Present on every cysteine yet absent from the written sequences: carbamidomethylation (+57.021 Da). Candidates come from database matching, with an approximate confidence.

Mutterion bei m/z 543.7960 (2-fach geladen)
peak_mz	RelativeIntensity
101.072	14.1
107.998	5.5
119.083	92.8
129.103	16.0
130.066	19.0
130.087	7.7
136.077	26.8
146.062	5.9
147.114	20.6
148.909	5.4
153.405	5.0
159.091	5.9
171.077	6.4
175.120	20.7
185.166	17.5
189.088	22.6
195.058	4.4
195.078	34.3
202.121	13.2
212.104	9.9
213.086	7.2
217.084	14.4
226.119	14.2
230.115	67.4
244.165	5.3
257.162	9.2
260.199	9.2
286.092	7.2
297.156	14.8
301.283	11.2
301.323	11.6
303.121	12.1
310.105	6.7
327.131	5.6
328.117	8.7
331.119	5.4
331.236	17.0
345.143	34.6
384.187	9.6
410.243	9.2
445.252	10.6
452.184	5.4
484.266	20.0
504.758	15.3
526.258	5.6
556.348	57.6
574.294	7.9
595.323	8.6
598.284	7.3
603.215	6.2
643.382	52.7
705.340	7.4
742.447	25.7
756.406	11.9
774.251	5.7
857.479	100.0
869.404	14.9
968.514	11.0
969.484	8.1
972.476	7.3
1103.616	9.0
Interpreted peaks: 147.114 is y1 +K, 260.199 is y2 +L, 331.236 is y3 +A, 556.348 is y5 +PQ, 643.382 is y6 +S, 742.447 is y7 +V, 857.479 is y8 +D, 230.115 is b2 +TQ, 345.143 is b3 +D, 129.103 is y1-H2O, 130.087 is y1-NH3, 968.514 is y9-NH3, 484.266 is y9-H2O^2, 212.104 is b2-H2O, 213.086 is b2-NH3, 327.131 is b3-H2O, 328.117 is b3-NH3, 202.121 is a2, 226.119 is internal-PQ, 297.156 is internal-PQA, 384.187 is internal-SPQA, 410.243 is internal-PQAL, 101.072 is imm(Q)
Leading candidate: TQDVSPQALK - 99%
Calculated monoisotopic mass: 1085.5717 Da; Mass error: +5.3 ppm; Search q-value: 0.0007; Source protein: Lipocalin-15 (LCN15, Q6UWW0); Protein positions: 142-151; Observed mass: 1085.577 Da

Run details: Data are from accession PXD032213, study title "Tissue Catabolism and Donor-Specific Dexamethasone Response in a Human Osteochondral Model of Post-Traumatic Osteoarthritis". The material is from Homo sapiens. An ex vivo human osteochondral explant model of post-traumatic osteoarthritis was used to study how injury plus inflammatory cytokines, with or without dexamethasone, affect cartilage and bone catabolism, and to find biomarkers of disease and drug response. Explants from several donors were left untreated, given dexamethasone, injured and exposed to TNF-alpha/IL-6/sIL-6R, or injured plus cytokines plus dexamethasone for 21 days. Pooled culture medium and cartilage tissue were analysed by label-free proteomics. The sample: material: explant culture medium; clinical group: normal (Collins grade 0-1); treatment: mechanical injury + TNF-alpha/IL-6/sIL-6R; dose: 60% strain impact; 25 ng/mL TNF-alpha + 50 ng/mL IL-6 + 250 ng/mL sIL-6R; time: pooled medium days 3-21; medium: low-glucose phenol red-free DMEM. The protease here was trypsin. Recorded with HCD fragmentation (instrument: Q Exactive HF-X).